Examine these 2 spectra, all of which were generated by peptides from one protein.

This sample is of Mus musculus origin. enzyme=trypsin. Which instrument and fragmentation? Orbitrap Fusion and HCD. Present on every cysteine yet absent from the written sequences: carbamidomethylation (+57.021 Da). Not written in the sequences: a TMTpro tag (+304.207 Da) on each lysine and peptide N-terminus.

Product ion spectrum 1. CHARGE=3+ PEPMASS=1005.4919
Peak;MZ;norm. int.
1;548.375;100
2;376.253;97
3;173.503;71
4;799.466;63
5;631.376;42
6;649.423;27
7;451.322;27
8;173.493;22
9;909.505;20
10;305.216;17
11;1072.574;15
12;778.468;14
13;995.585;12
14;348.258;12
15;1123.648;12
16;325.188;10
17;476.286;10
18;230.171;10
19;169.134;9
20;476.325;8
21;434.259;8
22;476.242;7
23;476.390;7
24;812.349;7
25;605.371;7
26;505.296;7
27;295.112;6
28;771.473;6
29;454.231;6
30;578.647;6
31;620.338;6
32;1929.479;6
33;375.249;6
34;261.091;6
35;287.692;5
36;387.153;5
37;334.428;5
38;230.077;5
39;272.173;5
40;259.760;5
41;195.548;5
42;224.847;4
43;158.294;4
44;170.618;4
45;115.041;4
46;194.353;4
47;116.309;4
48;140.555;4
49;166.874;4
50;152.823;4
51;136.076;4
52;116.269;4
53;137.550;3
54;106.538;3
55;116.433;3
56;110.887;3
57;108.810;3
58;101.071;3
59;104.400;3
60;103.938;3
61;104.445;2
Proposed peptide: APGTPAPVQEENDCTAYMETPK
Assignment confidence: 0.99
Peaks accounted for: y1 +K at 451.322, y2 +P at 548.375, y3 +T at 649.423, y4 +E at 778.468, y5 +M at 909.505, y6 +Y at 1072.574, b1 +A at 376.253, b4 +PGT at 631.376, b6 +PA at 799.466, b8 +PV at 995.585, b9 +Q at 1123.648, a1 at 348.258, a6 at 771.473, ND internal at 230.077, ME internal at 261.091, YM internal at 295.112, PVQ internal at 325.188, QEE internal at 387.153, PVQE internal at 454.231, imm. Q at 101.071, imm. Y at 136.076, cleaved tag at 305.216

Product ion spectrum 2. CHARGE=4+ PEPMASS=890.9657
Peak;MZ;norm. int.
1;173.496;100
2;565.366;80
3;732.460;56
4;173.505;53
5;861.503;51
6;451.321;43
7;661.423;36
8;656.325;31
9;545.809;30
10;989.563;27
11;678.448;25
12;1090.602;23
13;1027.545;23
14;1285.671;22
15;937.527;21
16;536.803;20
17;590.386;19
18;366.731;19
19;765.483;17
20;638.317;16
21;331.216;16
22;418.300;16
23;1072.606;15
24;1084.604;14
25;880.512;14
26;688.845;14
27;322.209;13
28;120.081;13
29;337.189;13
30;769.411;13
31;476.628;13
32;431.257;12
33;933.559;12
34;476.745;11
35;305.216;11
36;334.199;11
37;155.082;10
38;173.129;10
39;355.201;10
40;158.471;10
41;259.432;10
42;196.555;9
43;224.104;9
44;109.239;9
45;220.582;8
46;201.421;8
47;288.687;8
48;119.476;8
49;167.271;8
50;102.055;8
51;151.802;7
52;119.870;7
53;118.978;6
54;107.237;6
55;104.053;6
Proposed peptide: LATAAEQTCSGLPGLSSVDISNFGDSINK
Assignment confidence: 0.99
Peaks accounted for: y1 +K at 451.321, y2 +N at 565.366, y3 +I at 678.448, y4 +S at 765.483, y5 +D at 880.512, y6 +G at 937.527, y7 +F at 1084.604, y9 +SN at 1285.671, y17^2 at 1027.545, b1 +L at 418.300, b3 +AT at 590.386, b4 +A at 661.423, b5 +A at 732.460, b6 +E at 861.503, b7 +Q at 989.563, b8 +T at 1090.602, y3-NH3^2 at 331.216, b8-H2O at 1072.606, PG internal at 155.082, SGLP internal at 355.201, imm. E at 102.055, imm. F at 120.081, cleaved tag at 305.216

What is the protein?
Proliferation marker protein Ki-67 (Mki67, E9PVX6).